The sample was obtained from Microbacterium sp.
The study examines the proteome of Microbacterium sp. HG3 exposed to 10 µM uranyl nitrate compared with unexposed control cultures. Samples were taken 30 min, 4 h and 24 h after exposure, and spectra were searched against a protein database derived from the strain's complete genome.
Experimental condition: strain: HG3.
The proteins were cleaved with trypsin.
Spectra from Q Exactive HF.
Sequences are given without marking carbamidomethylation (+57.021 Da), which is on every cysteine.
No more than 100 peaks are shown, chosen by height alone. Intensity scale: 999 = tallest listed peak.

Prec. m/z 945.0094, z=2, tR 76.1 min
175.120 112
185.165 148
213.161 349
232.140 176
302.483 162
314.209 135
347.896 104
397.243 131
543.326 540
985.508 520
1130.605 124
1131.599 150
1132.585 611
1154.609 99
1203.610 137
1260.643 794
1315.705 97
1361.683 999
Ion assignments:
- 175.120: y1 +R
- 232.140: y2 +G
- 543.326: y5 +PTL
- 985.508: y9
- 1132.585: y10 +F
- 1203.610: y11 +A
- 1260.643: y12 +G
- 1361.683: y13 +T
- 213.161: b2 +VL
- 314.209: b3 +T
- 397.243: b4-H2O
- 185.165: a2
Plausible peptides: {"VLTTLTGAFGQQEPTLGR": "99%"}
Modified residues: none; Chemical formula: C83H137N23O27; Precursor mass error: -0.6 ppm; Share of listed intensity explained: 86%; Bonds covered: 10 of 17; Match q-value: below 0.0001